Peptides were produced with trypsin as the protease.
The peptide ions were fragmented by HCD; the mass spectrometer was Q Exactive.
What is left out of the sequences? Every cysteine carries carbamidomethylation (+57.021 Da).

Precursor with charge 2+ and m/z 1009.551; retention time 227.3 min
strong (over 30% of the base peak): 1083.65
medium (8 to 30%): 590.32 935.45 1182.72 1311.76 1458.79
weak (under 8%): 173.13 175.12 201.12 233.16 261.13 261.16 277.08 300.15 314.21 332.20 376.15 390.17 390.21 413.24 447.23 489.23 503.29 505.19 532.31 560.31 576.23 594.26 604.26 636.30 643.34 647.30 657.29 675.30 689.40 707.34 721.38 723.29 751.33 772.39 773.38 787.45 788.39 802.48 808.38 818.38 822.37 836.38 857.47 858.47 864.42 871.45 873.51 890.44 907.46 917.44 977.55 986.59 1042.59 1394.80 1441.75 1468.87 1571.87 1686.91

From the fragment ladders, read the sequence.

Converting the precursor at m/z 1009.551 (2+) to neutral mass gives 2017.087 Da.

y series, read from the C-terminus, beginning at water plus a proton (19.018):
y1 175.12: +156.10 = R
y ion 390.21: +215.09 = a gap that fits N + T, or Q + S (order open)
y ion 503.29: +113.08 = L/I
y ion 590.32: +87.03 = S
y ion 802.48: +212.16 = a gap that fits L/I + V (order open)
y ion 873.51: +71.03 = A
y ion 986.59: +113.08 = L/I
y ion 1083.65: +97.06 = P
y ion 1182.72: +99.07 = V
y ion 1311.76: +129.04 = E
y ion 1458.79: +147.03 = M(+15.99)
y ion 1571.87: +113.08 = L/I
y ion 1686.91: +115.04 = D
The gap from the last y ion to the whole peptide (MH+) is 331.18, which corresponds to unidentified residues

b ions, from the N-terminus, starting at a proton (1.007):
b2 261.16: +260.15 = a gap that fits F + L/I (order open)
b3 332.20: +71.04 = A
b5 560.31: +228.11 = a gap that fits D + L/I, or E + V, or M + P (order open)
b6 707.34: +147.03 = M(+15.99)
b7 836.38: +129.04 = E
b8 935.45: +99.07 = V

That gives {260.15}ADLM(ox)EVPLA{212.16}SL{215.09}R; these steps do not settle the rest. L = Leu or Ile.

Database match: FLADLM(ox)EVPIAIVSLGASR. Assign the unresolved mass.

260.15 Da is FL, whose residues add up to 260.152.
212.16 Da is IV, whose residues add up to 212.152.
215.09 Da is GAS, whose residues add up to 215.091.
Whole peptide: calculated 2017.092 Da, measured 2017.087.

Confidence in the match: 99%
Labelled peaks: int(SL-CO) at 173.13, y1 at 175.12, int(SL) at 201.12, a2 at 233.16, int(LM(ox)) at 261.13, b2 at 261.16, int(M(ox)E) at 277.08, int(LAD) at 300.15, b3 at 332.20, int(DLM(ox)) at 376.15, int(LM(ox)E) at 390.17, y4 at 390.21, int(LADL) at 413.24, y5 at 503.29, int(DLM(ox)E) at 505.19, a5 at 532.31, b5 at 560.31, y6 at 590.32, b6-CH4SO at 643.34, b6 at 707.34, y14-NH3²⁺ at 721.38, b7-CH4SO at 772.39, y8 at 802.48, a7 at 808.38, b7-H2O at 818.38, b7 at 836.38, b8-CH4SO at 871.45, y9 at 873.51, a8 at 907.46, b8-H2O at 917.44, b8 at 935.45, p-CH4SO²⁺ at 977.55, y10 at 986.59, y11 at 1083.65, y12 at 1182.72, y13 at 1311.76, y14-CH4SO at 1394.80, y14 at 1458.79, y15 at 1571.87, y16 at 1686.91